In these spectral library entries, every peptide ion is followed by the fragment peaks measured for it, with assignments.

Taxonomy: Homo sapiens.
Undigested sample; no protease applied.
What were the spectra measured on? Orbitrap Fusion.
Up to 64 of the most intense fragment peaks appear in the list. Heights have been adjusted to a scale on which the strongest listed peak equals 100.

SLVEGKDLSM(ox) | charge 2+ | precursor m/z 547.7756
1094.556 ... 100% "parent+", 1088.267 ... 4%, 1075.578 ... 7%, 1048.704 ... 2%, 999.132 ... 2%
942.357 ... 2%, 929.501 ... 3% "b9+", 894.432 ... 40% "y8+", 842.465 ... 4% "b8+", 830.427 ... 2% "y8-CH4SO+"
795.362 ... 31% "y7+", 777.351 ... 4% "y7-H2O+", 771.772 ... 2%, 729.385 ... 2% "b7+", 666.318 ... 19% "y6+"
623.333 ... 2%, 609.293 ... 2% "y5+", 539.272 ... 2%, 525.269 ... 2%, 484.205 ... 1%
430.195 ... 2% "int(EGKD)", 429.237 ... 3% "b4+", 414.236 ... 2% "int(VEGK)", 403.368 ... 1%, 300.194 ... 5% "b3+"
258.962 ... 1%, 255.171 ... 1%, 255.039 ... 1%, 253.087 ... 4% "y2+", 249.161 ... 2%
229.120 ... 3% "int(VE)", 219.522 ... 1%, 215.104 ... 2%, 213.124 ... 2%, 201.125 ... 21% "b2+"
200.141 ... 2%, 189.089 ... 1% "y2-CH4SO+", 186.125 ... 3% "int(GK)", 173.487 ... 3%, 173.478 ... 3%
173.130 ... 31% "a2+", 166.055 ... 5% "y1+", 157.134 ... 1%, 136.076 ... 3%, 129.103 ... 7%
127.025 ... 1%, 111.667 ... 1%, 110.072 ... 2%, 87.056 ... 1%, 86.097 ... 8% "immonium L/I"
84.081 ... 6% "immonium K-NH3"
Chance of being right: 99%